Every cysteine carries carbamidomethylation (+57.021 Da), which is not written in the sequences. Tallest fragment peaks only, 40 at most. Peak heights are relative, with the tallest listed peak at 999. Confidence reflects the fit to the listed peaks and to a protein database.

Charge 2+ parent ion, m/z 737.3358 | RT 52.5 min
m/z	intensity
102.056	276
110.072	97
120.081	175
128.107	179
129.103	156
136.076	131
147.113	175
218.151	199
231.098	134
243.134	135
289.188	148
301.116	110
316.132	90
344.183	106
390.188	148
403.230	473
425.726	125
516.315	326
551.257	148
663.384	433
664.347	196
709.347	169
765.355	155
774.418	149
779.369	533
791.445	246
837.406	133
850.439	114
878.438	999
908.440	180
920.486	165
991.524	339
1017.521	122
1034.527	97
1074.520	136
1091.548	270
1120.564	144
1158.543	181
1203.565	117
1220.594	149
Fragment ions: 120.081 (immonium F), 128.107 (a1), 136.076 (immonium Y), 316.132 (b2), 709.347 (y6), 837.406 (y7), 908.440 (y8), 1158.543 (y10)
Assignment: [Acetyl]-ICSYAQGFAQMR
Est. probability: 40%
Close rivals: n/a

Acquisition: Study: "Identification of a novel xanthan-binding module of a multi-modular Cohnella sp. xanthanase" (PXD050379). The biological source of the sample is Cohnella sp. The sample: strain: 56 VKM B-36720; genome: JAZDQE000000000; material: culture supernatant (secretome); extract: in-gel tryptic digest. Digestion: trypsin. MS2 spectra: HCD, acquired on Q Exactive HF.